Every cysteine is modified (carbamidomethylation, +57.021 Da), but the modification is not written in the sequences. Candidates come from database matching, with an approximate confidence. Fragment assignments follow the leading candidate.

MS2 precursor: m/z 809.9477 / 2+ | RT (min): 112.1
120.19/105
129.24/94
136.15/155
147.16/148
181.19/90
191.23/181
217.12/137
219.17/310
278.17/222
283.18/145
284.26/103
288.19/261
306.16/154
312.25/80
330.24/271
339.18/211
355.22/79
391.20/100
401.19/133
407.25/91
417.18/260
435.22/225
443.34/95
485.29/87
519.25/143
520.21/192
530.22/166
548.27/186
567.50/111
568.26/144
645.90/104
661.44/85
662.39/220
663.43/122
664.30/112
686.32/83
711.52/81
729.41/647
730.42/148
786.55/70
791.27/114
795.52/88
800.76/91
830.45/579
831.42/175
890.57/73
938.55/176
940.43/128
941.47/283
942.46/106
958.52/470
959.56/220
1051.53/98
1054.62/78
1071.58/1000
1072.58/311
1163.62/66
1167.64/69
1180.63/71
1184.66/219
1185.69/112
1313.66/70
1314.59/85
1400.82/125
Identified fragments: 147.16 [y1 +K], 391.20 [y3 +LM], 519.25 [y4 +Q], 729.41 [y6 +PI], 830.45 [y7 +T], 958.52 [y8 +Q], 1071.58 [y9 +L], 1184.66 [y10 +I], 1400.82 [y12 +SE], 219.17 [b2 +FA], 306.16 [b3 +S], 435.22 [b4 +E], 548.27 [b5 +I], 661.44 [b6 +L], 890.57 [b8 +QT], 941.47 [y8-NH3], 1054.62 [y9-NH3], 1167.64 [y10-NH3], 288.19 [b3-H2O], 417.18 [b4-H2O], 530.22 [b5-H2O], 191.23 [a2], 520.21 [a5], 278.17 [y2 or a3], 800.76 [precursor-H2O++], 730.42 [y6 iso1], 831.42 [y7 iso1], 942.46 [y8-NH3 iso1], 959.56 [y8 iso1], 1072.58 [y9 iso1], 1185.69 [y10 iso1]
Leading candidate: FASEILQTPIQLMK
Est. probability: 0.50
Lower-ranked matches: FASEILQTPLQLMK [0.50]
Leucine and isoleucine cannot be told apart here.

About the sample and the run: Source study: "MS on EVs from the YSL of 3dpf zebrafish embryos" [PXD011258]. The sample analysed here came from Danio rerio. Recorded for this sample: material: extracellular vesicles. Proteins were digested with trypsin. Note that the data were acquired on LTQ Orbitrap with HCD fragmentation. Fragment masses are of low resolution, good to about 0.5 m/z.